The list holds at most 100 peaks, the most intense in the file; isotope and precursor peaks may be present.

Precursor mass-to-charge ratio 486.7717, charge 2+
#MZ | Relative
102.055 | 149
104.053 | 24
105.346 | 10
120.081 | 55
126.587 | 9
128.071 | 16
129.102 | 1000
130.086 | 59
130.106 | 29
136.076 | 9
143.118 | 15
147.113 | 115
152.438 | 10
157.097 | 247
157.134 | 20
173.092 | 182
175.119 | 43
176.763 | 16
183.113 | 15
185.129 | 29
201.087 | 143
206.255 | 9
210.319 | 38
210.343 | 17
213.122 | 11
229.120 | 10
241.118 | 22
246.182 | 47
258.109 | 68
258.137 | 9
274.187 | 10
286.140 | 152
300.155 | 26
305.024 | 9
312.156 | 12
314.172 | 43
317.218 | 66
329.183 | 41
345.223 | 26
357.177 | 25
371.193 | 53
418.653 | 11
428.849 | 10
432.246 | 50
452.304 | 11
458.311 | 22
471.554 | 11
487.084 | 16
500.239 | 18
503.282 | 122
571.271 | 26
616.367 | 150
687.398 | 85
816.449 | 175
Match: not identified
Precursor neutral mass: 971.529 Da

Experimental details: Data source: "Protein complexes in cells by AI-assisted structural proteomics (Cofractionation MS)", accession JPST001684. The sample was prepared from Bacillus subtilis subsp. subtilis str. 168. Sample details: strain: 168. Protease for the digest: trypsin. Spectra were acquired on Q Exactive.